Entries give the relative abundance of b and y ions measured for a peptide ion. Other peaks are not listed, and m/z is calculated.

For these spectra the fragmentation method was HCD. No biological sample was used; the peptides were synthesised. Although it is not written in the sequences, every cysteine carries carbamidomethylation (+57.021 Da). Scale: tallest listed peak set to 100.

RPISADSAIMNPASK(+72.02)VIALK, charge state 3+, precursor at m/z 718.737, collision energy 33
(147.113, 17) y1
(254.161, 2) b2
(260.197, 8) y2
(331.234, 13) y3
(364.190, 4) b7²⁺
(399.709, 7) b8²⁺
(444.318, 12) y4
(454.277, 1) b4
(456.251, 10) b9²⁺
(499.816, 33) y9²⁺
(521.771, 1) b10²⁺
(525.314, 2) b5
(543.386, 9) y5
(556.837, 1) y10²⁺
(578.793, 2) b11²⁺
(627.319, 1) b12²⁺
(640.341, 12) b6
(727.373, 14) b7
(743.503, 6) y6
(798.410, 100) b8
(830.535, 24) y7
(894.482, 1) y17²⁺
(901.572, 13) y8
(911.495, 78) b9
(912.488, 26) b17²⁺
(998.624, 65) y9
(1042.535, 26) b10
(1112.667, 17) y10
(1156.578, 27) b11
(1243.708, 9) y11
(1324.668, 1) b13
(1411.700, 3) b14

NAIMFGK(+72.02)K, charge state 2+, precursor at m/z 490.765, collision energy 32
(147.113, 34) y1
(186.087, 84) b2
(276.163, 11) y4²⁺
(299.171, 66) b3
(347.229, 16) y2
(398.225, 8) y6²⁺
(404.250, 42) y3
(430.212, 4) b4
(551.319, 60) y4
(682.359, 100) y5
(795.443, 59) y6
(866.480, 5) y7

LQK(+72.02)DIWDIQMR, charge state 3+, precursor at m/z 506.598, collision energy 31
(175.119, 35) y1
(217.613, 1) y3²⁺
(221.637, 1) b3²⁺
(242.150, 27) b2
(274.155, 23) y4²⁺
(306.159, 20) y2
(335.692, 4) b5²⁺
(428.732, 2) b6²⁺
(434.218, 63) y3
(442.266, 16) b3
(481.250, 9) y7²⁺
(547.302, 47) y4
(557.293, 23) b4
(638.821, 1) y9²⁺
(662.329, 100) y5
(670.377, 13) b5
(848.408, 9) y6
(856.456, 2) b6
(971.483, 8) b7

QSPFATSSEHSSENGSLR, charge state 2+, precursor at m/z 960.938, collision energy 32
(175.119, 43) y1
(216.098, 12) b2
(288.203, 3) y2
(313.151, 5) b3
(375.235, 5) y3
(432.257, 15) y4
(460.219, 7) b4
(493.736, 2) y9²⁺
(531.256, 12) b5
(546.299, 21) y5
(645.289, 4) y12²⁺
(675.342, 3) y6
(695.813, 7) y13²⁺
(731.332, 5) y14²⁺
(762.374, 23) y7
(849.406, 34) y8
(853.392, 100) y16²⁺
(896.908, 5) y17²⁺
(986.465, 49) y9
(1072.469, 6) b10
(1115.508, 6) y10
(1159.501, 1) b11
(1202.540, 27) y11
(1289.572, 39) y12
(1375.576, 8) b13
(1390.619, 22) y13
(1461.656, 18) y14
(1608.725, 16) y15
(1705.778, 18) y16
(1792.810, 6) y17

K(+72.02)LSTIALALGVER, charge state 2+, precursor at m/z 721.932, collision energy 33
(175.119, 17) y1
(304.162, 1) y2
(314.207, 39) b2
(401.239, 2) b3
(403.230, 5) y3
(460.251, 2) y4
(757.457, 3) y7
(828.494, 9) y8
(941.578, 4) y9
(1042.625, 4) y10
(1129.658, 100) y11
(1242.742, 2) y12

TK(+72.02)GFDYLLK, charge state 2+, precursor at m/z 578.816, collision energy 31
(147.113, 38) y1
(260.197, 21) y2
(302.171, 31) b2
(359.193, 6) b3
(373.281, 9) y3
(528.292, 15) y8²⁺
(536.344, 13) y4
(621.288, 1) b5
(651.371, 12) y5
(784.351, 3) b6
(798.440, 20) y6
(855.461, 100) y7
(897.435, 1) b7
(1055.577, 3) y8

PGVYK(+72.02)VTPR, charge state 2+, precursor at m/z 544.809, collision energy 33
(155.081, 77) b2
(175.119, 28) y1
(254.150, 43) b3
(272.172, 20) y2
(336.706, 2) y5²⁺
(373.219, 22) y3
(417.213, 8) b4
(418.237, 9) y6²⁺
(472.288, 42) y4
(617.329, 10) b5
(672.404, 50) y5
(716.398, 2) b6
(817.445, 2) b7
(835.467, 100) y6
(934.536, 36) y7
(991.557, 95) y8

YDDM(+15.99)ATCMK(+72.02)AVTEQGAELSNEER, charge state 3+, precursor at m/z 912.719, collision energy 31
(175.119, 58) y1
(217.106, 3) y3²⁺
(279.098, 10) b2
(304.162, 31) y2
(394.124, 13) b3
(433.204, 6) y3
(541.160, 13) b4
(547.247, 36) y4
(566.765, 1) y10²⁺
(612.197, 4) b5
(631.286, 2) y11²⁺
(634.279, 61) y5
(681.810, 4) y12²⁺
(713.245, 11) b6
(747.363, 45) y6
(766.863, 1) y14²⁺
(866.847, 1) b14²⁺
(876.406, 56) y7
(947.443, 31) y8
(1004.464, 100) y9
(1132.523, 46) y10
(1172.017, 2) y20²⁺
(1261.566, 29) y11
(1362.613, 48) y12
(1374.537, 1) b11
(1461.682, 13) y13
(1532.719, 10) y14

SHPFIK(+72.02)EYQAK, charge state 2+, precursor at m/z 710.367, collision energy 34
(147.113, 8) y1
(218.150, 8) y2
(225.098, 100) b2
(322.151, 2) b3
(346.208, 4) y3
(469.219, 2) b4
(476.261, 1) y7²⁺
(509.272, 12) y4
(549.795, 1) y8²⁺
(582.303, 3) b5
(598.322, 10) y9²⁺
(638.314, 9) y5
(782.420, 3) b6
(838.430, 18) y6
(911.462, 6) b7
(951.515, 15) y7
(1074.526, 1) b8
(1098.583, 10) y8
(1195.636, 56) y9

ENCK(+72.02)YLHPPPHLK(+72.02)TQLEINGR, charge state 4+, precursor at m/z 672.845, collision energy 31
(175.119, 100) y1
(232.140, 17) y2
(244.093, 15) b2
(346.183, 31) y3
(459.267, 54) y4
(557.977, 2) y14³⁺
(565.812, 10) y9²⁺
(588.310, 63) y5
(622.354, 6) y10²⁺
(641.358, 7) y16³⁺
(654.806, 3) b10²⁺
(695.713, 19) y17³⁺
(701.394, 25) y6
(739.410, 9) y12²⁺
(762.418, 12) y18³⁺
(787.936, 19) y13²⁺
(829.453, 39) y7
(836.462, 87) y14²⁺
(838.753, 7) b20³⁺
(880.387, 5) b6
(904.992, 2) y15²⁺
(930.500, 22) y8
(1130.616, 10) y9
(1172.094, 2) b18²⁺
(1243.700, 2) y10
(1445.663, 2) b11